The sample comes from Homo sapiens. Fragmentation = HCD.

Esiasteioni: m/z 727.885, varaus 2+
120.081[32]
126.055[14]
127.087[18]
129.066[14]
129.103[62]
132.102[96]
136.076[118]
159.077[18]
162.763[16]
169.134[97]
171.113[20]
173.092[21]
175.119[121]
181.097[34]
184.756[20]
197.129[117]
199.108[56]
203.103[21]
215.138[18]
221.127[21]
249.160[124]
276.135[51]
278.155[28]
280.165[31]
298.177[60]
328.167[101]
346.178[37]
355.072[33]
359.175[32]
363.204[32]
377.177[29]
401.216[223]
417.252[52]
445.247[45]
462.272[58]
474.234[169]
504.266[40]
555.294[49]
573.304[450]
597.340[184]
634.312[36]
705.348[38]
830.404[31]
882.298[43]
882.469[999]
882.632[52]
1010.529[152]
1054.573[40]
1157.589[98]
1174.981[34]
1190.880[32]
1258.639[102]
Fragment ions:
120.081,imm. F
169.134,a2+
171.113,int PT-CO
175.119,y1+
181.097,int PT-H2O
197.129,b2+
199.108,int PT
276.135,int FQ
280.165,b3-H2O+
298.177,b3+
328.167,int PTF-H2O
346.178,int PTF
401.216,y3+
417.252,a4+
445.247,b4+
474.234,int PTFQ
555.294,b5-H2O+
573.304,b5+
597.340,y5+
882.469,y8+
1010.529,y9+
1157.589,y10+
1258.639,y11+
Candidates:
* VPTFQPSTPVPER [0.99]
Modifications: none | Chemical formula: C66H103N17O20 | Intensity explained: 74% | Precursor neutral mass: 1453.755 Da | Residues the ladder does not order: V1-P2, P6-T8, P9-V10, P11-E12